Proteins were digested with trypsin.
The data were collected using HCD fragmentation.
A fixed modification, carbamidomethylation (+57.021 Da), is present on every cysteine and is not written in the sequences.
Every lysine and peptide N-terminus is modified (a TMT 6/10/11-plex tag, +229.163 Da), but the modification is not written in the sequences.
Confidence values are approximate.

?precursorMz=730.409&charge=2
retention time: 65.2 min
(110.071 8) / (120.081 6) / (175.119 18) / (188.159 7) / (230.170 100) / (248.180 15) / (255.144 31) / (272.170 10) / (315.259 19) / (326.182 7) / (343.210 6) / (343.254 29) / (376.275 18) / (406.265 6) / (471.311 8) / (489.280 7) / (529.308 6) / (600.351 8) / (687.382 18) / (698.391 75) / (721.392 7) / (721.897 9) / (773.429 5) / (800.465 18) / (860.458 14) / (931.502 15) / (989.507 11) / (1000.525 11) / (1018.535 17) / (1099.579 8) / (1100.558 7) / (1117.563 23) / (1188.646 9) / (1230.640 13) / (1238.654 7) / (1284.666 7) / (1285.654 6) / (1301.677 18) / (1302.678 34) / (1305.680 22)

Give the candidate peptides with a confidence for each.
LQESLMSVAPR (very high, 99%)

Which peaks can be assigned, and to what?
175.119 y1
230.170 tag ion
255.144 y2-NH3
272.170 y2
315.259 a1
326.182 y3-NH3
343.210 y3
343.254 b1
471.311 b2
529.308 y5
600.351 b3
687.382 b4
721.392 parent-H2O(2+)
721.897 parent-NH3(2+)
773.429 y7
800.465 b5
860.458 y8
931.502 b6
989.507 y9
1000.525 b7-H2O
1018.535 b7
1117.563 y10
1188.646 b9

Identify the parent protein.
4-aminobutyrate aminotransferase, mitochondrial (Abat, P61922, Mus musculus), residues 143 to 153.